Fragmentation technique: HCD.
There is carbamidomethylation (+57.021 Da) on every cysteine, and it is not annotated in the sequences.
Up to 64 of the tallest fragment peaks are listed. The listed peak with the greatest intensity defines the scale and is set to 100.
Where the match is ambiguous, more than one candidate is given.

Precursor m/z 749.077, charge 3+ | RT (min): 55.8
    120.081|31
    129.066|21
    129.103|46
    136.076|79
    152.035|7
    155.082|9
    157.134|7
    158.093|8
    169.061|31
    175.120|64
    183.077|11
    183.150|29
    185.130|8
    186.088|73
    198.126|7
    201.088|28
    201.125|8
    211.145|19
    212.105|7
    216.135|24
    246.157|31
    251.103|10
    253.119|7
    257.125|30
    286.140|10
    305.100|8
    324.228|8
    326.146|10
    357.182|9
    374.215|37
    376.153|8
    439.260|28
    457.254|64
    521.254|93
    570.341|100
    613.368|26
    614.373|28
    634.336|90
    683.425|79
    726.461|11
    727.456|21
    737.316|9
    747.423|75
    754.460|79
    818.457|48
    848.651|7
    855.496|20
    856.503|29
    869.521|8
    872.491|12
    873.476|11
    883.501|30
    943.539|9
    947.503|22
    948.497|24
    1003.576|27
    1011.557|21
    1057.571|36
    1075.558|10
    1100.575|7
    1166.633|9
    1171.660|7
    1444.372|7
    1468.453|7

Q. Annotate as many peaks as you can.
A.
120.08  imm. F
158.09  a2
169.06  b2-NH3
175.12  y1
186.09  b2
246.16  y2
257.13  b3
286.14  internal-DLG
324.23  internal-PIL
374.22  y3
439.26  internal-PILD
457.25  y4-CH4SO
521.25  y4
570.34  y5-CH4SO
634.34  y5
683.43  y6-CH4SO
747.42  y6
754.46  y7-CH4SO
818.46  y7
883.50  y8-CH4SO
947.50  y8
1011.56  y10-CH4SO
1057.57  b10
1075.56  y10

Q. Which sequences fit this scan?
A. GQAFSKPILDLGAEALIM(ox)QAR
Confidence: 99%